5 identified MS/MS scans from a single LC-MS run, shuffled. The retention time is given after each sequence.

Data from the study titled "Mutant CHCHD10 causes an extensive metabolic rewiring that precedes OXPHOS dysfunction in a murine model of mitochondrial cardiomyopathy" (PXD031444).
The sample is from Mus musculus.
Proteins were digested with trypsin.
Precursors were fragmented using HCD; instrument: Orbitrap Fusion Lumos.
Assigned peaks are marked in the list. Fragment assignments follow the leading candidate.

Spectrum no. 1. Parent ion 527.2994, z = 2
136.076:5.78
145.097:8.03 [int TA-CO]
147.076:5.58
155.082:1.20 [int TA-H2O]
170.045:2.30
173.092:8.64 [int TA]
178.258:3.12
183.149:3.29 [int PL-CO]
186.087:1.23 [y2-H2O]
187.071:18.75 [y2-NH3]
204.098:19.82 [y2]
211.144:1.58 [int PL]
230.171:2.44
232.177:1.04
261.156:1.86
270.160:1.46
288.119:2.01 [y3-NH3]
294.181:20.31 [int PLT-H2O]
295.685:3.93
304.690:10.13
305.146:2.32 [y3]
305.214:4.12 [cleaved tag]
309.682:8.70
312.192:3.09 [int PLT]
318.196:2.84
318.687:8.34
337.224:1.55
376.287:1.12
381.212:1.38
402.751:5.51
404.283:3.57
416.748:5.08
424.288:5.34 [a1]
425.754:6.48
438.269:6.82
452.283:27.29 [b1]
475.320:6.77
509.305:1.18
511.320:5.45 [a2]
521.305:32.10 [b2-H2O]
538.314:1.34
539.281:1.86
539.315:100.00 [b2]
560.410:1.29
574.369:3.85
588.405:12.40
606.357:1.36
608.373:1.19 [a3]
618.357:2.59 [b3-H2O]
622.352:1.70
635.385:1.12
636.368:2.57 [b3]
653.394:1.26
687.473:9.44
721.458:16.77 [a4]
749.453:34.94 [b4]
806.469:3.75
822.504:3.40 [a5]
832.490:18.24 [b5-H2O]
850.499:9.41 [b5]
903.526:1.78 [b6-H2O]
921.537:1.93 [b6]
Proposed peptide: (+304.21)-FSPLTAN - 99%
tR = 58.1 min

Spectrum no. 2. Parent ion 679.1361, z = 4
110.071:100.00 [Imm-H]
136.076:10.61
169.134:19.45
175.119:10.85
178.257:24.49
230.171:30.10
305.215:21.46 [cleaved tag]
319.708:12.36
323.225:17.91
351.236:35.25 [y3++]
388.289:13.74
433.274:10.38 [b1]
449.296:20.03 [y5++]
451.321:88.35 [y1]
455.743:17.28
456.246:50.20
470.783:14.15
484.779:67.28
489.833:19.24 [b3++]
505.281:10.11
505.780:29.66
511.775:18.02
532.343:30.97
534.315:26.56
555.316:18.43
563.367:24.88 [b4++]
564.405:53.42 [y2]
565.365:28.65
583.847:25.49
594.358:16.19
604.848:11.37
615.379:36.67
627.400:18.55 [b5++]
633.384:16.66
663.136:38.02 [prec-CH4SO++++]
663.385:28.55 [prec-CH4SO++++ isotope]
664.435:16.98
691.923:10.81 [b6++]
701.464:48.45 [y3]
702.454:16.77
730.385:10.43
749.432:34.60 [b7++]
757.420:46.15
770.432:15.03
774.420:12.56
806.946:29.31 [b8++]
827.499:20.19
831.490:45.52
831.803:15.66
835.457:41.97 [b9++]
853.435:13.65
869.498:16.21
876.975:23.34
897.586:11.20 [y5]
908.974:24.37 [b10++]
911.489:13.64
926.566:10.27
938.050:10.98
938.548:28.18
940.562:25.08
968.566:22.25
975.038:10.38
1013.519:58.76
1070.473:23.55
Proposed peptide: (+304.21)-QK(+304.21)LFQEDN(+0.98)GM(+15.99)PVHLK(+304.21) - 98%
tR = 53.3 min

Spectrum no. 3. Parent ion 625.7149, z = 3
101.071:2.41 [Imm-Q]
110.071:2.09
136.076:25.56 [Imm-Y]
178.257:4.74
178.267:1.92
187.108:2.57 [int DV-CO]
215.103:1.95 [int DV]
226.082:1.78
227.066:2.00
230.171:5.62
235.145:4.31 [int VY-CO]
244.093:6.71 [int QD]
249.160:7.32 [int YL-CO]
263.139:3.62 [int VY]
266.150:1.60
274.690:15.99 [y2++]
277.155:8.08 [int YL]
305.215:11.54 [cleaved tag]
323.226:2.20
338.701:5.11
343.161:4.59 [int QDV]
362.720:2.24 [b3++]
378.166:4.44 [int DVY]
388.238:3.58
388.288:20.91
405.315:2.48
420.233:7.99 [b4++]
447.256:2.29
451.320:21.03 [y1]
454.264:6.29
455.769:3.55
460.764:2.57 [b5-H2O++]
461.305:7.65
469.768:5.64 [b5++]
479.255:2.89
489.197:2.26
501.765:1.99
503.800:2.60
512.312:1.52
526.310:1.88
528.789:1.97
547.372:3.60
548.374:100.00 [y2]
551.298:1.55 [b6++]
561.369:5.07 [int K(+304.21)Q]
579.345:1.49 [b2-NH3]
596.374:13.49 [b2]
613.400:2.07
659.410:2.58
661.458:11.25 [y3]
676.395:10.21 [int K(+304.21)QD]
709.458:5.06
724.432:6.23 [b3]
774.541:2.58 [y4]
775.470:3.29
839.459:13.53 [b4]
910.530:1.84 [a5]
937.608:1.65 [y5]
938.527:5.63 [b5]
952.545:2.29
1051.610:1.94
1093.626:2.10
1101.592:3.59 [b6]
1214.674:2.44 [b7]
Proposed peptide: YK(+304.21)QDVYLLPK(+304.21) - 99%
tR = 54.8 min

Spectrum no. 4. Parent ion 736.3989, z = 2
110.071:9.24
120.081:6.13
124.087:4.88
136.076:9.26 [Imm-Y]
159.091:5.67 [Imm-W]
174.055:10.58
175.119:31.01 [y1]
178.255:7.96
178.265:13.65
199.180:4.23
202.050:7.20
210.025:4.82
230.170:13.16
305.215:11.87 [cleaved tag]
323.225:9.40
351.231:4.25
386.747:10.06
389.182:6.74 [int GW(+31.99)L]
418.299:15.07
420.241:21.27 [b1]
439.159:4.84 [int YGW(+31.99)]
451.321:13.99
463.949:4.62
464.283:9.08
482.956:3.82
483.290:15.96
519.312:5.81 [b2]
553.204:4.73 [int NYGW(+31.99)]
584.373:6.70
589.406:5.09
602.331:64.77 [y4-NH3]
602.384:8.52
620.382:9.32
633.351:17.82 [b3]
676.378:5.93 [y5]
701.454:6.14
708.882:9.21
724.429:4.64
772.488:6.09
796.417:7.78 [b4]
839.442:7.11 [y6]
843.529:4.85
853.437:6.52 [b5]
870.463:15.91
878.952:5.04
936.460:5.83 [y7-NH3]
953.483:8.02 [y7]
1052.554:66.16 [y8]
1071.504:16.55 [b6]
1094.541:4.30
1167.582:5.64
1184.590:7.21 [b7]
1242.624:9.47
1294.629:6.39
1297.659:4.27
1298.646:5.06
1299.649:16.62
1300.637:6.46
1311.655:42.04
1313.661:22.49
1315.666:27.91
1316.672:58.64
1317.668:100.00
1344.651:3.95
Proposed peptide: (+304.21)-DVNYGW(+31.99)LIR - 90%
tR = 65.9 min

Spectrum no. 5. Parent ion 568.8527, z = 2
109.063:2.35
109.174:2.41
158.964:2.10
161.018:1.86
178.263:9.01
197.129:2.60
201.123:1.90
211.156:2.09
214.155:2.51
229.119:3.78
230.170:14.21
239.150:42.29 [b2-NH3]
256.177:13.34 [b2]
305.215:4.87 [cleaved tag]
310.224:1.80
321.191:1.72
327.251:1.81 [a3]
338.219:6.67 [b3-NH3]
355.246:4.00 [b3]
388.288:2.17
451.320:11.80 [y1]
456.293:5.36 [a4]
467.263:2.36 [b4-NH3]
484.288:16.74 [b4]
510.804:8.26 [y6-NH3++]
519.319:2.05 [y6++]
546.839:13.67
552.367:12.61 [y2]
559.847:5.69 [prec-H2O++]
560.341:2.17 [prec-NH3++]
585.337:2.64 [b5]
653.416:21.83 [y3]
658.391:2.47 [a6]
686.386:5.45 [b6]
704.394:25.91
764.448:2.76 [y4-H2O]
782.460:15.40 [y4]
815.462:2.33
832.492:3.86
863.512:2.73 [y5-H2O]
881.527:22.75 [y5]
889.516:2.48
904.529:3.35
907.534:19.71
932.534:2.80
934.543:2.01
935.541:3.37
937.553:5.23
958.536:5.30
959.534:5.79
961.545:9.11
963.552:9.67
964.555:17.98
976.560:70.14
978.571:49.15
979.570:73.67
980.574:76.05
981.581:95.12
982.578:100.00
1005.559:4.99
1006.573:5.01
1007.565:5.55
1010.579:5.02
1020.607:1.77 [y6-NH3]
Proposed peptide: VRVETTK(+304.21) - 99%
tR = 11.9 min